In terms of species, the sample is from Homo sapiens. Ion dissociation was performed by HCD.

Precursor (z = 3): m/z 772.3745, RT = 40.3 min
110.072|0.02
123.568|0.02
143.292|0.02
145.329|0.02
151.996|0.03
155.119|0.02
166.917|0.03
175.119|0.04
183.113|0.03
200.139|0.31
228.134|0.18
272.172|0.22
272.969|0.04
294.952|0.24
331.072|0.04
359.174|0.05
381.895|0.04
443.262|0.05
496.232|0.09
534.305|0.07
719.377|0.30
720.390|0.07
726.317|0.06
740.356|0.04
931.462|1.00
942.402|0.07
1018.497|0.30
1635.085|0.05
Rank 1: NLMHETTDKNLSPDGQYVPR - confident, 99%
Formula: C98H155N29O34S | Monoisotopic mass: 2314.1012 Da | Mass error: +0.2 ppm | Share of listed intensity explained: 80% | Bond coverage: 11 of 19 | From protein: Anterior gradient protein 3 (AGR3, Q8TD06) | Position in protein: 99-118 | Neutral mass: 2314.102 Da | Order taken from the database: N1-L2, E5-T6, T7-D8, K9-L11, P13-D14, G15-Q16, Y17-V18
Assigned peaks: {"y8+": 931.462, "a2+": 200.139, "y9+": 1018.497, "y6+": 719.377, "y2+": 272.172, "b2+": 228.134, "b4+": 496.232, "y4+": 534.305, "b8+": 942.402, "b6+": 726.317, "b3+": 359.174, "internal-KNLS": 443.262, "y1+": 175.119, "immonium H": 110.072}